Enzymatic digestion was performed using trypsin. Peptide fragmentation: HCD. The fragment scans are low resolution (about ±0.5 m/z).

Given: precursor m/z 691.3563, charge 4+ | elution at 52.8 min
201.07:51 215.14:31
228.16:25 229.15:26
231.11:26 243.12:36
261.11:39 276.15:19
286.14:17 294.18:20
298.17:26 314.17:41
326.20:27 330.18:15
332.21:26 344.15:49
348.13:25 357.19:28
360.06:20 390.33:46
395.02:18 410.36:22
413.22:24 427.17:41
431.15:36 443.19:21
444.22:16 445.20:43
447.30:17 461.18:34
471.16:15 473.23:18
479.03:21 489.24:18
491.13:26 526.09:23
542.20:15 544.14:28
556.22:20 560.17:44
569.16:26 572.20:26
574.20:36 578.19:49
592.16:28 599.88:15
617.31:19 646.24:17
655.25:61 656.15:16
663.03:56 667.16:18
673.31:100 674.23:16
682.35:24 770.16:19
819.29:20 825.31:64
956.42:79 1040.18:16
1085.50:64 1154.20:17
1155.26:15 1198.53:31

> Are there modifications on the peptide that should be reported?
No modification to report.

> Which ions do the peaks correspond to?
y2	294.18
y4	569.16
y5	682.35
y6	819.29
y6^2	410.36
y10^2	663.03
y17^2	1040.18
y19^2	1154.20
b2	228.16
b3	357.19
b5^2	286.14
y2-H2O	276.15

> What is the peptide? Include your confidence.
VKEVDLDLNFGHAYDVQHIFQFK (confidence 0.99)